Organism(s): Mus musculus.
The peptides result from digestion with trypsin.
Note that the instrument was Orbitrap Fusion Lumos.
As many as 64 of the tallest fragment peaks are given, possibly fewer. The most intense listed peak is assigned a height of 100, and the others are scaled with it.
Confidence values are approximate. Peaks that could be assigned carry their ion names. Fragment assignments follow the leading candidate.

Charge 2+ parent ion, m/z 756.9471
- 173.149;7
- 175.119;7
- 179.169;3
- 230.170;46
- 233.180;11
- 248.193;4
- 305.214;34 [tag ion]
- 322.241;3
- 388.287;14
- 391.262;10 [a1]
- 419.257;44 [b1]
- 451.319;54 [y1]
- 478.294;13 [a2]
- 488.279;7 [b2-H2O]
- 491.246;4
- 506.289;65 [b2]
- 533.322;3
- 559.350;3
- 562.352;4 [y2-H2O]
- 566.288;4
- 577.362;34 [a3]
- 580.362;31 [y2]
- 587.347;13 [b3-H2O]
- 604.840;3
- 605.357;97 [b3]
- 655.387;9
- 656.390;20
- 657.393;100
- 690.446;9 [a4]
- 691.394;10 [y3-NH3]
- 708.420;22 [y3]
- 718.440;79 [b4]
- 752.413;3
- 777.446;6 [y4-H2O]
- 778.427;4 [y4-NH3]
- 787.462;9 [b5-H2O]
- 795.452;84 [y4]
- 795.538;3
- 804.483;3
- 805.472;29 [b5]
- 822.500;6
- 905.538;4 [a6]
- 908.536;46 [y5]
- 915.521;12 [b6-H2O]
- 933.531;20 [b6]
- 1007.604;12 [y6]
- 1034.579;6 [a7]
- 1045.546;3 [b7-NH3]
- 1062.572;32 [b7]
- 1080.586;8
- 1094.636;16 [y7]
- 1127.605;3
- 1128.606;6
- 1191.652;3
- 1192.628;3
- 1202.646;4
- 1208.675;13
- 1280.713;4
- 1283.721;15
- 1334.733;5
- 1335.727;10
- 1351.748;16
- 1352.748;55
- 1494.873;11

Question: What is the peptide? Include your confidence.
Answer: (+304.21)-NSVISQEK(+304.21) (0.99)

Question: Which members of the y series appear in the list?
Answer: y1, y2, y3, y4, y5, y6 and y7.

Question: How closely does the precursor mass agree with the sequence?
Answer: Calculated m/z 756.9475 implies an error of -0.5 ppm.

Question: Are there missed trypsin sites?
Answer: Missed cleavages: none.